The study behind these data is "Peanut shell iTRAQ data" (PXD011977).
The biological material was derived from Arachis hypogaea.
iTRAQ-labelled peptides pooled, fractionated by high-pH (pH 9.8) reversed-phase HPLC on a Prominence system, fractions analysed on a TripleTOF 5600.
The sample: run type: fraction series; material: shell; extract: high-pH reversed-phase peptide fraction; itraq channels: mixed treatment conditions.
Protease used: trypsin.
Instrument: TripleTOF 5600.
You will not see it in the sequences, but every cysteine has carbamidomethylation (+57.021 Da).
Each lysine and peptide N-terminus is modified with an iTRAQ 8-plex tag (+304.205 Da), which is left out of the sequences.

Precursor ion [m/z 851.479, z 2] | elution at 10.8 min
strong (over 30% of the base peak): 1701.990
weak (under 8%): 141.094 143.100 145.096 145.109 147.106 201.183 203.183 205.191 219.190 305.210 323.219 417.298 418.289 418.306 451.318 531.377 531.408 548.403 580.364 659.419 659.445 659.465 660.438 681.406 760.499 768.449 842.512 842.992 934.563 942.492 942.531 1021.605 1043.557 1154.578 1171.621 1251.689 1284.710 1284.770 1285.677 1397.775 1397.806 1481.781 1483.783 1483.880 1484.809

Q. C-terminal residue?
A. K (lysine).

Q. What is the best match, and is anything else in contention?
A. LLQTSSSTEK, 99%

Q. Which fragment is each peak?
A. [(418.29, "b1"), (451.32, "y1"), (531.38, "b2"), (580.36, "y2"), (659.45, "b3"), (681.41, "y3"), (760.50, "b4"), (768.45, "y4"), (842.51, "precursor-H2O^2"), (842.99, "precursor-NH3^2"), (934.56, "b6"), (942.49, "y6"), (1021.61, "b7"), (1043.56, "y7"), (1154.58, "y8-NH3"), (1171.62, "y8"), (1251.69, "b9"), (1284.71, "y9"), (1701.99, "precursor")]

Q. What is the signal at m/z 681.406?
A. The peak at m/z 681.406 is y3: the last 3 residues (TEK), charge 1+.

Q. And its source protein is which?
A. non-specific serine/threonine protein kinase (Ahy_B04g071544, A0A444ZKY1), residues 55 to 64 (not unique: other genes encoding it, 1).